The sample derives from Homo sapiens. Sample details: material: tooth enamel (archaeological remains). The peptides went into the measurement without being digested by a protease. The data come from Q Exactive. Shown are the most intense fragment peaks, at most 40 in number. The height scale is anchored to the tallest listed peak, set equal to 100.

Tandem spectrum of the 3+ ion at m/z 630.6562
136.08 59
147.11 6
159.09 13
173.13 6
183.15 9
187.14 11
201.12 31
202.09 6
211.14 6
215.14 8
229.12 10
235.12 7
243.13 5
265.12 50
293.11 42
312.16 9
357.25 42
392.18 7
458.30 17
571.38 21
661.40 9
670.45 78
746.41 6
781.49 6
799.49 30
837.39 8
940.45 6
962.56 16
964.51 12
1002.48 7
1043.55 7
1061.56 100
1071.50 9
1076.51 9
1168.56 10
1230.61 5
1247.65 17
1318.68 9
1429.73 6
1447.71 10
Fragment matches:
159.09  imm(W)
201.12  a2
229.12  b2
312.16  b3-H2O
661.40  y5
964.51  y8
1043.55  y9-H2O
1061.56  y9
1230.61  y10-NH3
1247.65  y10
1318.68  y11
1447.71  y12
Sequence: DLTLEAWPSTDKTKRE (probable, 90%)
Elemental formula: C82H132N22O29
Share of listed intensity explained: 32%
Source protein: Amelogenin, X isoform (AMELX, Q99217)
Residues: 173-188
Protein's organism: Homo sapiens
Neutral mass: 1888.947 Da
Order not shown by the fragments: D1-L2, T3-L4, S9-D11, K12-E16